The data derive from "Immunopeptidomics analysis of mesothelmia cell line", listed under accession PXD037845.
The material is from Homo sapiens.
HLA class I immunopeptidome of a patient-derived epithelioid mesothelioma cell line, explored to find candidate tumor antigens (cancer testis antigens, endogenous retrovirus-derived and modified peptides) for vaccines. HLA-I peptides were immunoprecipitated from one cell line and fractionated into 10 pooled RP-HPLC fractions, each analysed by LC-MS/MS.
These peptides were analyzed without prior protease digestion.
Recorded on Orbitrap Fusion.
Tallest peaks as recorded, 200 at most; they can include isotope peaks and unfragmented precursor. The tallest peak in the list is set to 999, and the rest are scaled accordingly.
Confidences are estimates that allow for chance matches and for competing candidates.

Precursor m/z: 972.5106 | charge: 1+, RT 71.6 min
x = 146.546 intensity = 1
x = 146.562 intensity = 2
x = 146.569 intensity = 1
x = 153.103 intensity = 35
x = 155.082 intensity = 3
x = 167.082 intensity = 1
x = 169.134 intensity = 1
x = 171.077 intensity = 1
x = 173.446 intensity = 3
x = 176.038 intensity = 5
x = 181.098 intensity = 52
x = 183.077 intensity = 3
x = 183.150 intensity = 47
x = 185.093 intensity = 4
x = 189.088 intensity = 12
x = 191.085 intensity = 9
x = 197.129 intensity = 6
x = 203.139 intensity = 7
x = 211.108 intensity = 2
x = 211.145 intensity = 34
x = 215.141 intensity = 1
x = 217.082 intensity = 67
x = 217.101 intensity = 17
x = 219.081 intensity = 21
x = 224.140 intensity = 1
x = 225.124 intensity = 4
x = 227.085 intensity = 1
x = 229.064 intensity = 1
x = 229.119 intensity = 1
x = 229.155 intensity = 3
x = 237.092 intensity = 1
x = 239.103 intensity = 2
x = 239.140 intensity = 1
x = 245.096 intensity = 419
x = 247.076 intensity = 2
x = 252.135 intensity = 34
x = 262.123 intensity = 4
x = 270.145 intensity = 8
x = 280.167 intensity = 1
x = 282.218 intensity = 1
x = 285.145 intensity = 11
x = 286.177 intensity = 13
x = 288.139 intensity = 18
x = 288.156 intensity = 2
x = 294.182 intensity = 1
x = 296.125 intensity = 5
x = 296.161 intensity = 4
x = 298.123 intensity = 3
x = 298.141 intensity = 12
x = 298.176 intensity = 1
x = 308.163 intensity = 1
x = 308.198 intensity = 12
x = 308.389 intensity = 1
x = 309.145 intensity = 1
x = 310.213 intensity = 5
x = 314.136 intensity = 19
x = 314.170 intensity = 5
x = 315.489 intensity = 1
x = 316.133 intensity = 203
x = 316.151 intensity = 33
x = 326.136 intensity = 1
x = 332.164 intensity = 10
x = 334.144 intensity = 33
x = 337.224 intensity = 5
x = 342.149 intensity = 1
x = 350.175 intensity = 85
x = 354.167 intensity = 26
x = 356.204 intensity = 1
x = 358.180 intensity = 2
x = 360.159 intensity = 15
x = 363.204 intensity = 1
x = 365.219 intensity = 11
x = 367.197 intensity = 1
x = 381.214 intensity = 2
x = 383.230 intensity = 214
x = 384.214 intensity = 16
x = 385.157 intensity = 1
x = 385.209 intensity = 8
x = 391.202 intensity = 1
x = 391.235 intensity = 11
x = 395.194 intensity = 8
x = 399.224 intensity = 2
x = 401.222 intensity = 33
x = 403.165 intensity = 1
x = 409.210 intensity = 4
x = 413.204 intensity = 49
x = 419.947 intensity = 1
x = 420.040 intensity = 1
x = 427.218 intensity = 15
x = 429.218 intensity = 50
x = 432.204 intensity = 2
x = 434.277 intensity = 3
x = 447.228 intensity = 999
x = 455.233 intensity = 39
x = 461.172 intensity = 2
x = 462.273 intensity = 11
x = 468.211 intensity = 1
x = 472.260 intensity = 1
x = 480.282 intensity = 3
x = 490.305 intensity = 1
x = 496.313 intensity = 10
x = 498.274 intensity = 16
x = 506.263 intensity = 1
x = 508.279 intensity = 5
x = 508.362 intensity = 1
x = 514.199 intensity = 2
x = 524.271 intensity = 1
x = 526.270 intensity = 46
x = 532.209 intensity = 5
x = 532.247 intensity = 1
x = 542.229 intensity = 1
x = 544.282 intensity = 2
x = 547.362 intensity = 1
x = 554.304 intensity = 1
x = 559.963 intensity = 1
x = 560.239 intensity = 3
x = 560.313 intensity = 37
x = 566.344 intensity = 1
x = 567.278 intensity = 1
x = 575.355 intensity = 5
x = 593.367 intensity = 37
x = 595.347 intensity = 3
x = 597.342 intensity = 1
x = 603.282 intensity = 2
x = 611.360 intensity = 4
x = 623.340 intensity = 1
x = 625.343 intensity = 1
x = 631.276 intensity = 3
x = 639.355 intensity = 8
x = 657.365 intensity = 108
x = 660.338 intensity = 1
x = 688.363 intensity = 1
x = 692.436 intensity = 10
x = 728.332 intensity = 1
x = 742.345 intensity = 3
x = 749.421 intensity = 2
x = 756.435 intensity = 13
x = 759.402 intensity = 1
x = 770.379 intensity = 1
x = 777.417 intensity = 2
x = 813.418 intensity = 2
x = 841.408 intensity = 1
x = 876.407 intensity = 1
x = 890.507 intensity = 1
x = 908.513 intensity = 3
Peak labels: int(VP-CO) (169.13) | int(PL-CO) (183.15) | a(2) (189.09) | int(M[Oxidation]A-CO) (191.09) | int(VP) (197.13) | y(2) (203.14) | int(EV-H2O) (211.11) | int(PL) (211.15) | b(2) (217.08) | int(PM[Oxidation]-CO) (217.10) | int(M[Oxidation]A) (219.08) | int(EV) (229.12) | int(PM[Oxidation]) (245.10) | y(3)-CH4SO (286.18) | a(3) (288.16) | int(PLP) (308.20) | int(VPL) (310.21) | int(PM[Oxidation]A) (316.13) | b(3) (316.15) | y(3)-H2O (332.16) | y(3) (350.18) | int(LPM[Oxidation]) (358.18) | y(4)-CH4SO (383.23) | a(4) (385.21) | b(4)-H2O (395.19) | b(4) (413.20) | y(4)-H2O (429.22) | y(4) (447.23) | int(PLPM[Oxidation]) (455.23) | y(5)-CH4SO (496.31) | b(5)-H2O (508.28) | int(PLPM[Oxidation]A) (526.27) | y(5) (560.31) | y(6)-CH4SO (593.37) | a(6) (595.35) | b(6) (623.34) | y(6) (657.37) | y(7)-CH4SO (692.44) | y(7) (756.44) | b(7) (770.38) | b(8)-CH4SO (777.42) | a(8) (813.42) | b(8) (841.41) | p-CH4SO (908.51)
Best hit: SEVPLPM[Oxidation]AI [almost certain]
Monoisotopic mass: 971.4998 Da | Precursor mass error: +3.7 ppm | Intensity explained: 83% | Bonds covered: 7 of 8 | From protein: Mucin-16 (MUC16, Q8WXI7) | Residues whose order the peaks leave open: S1-E2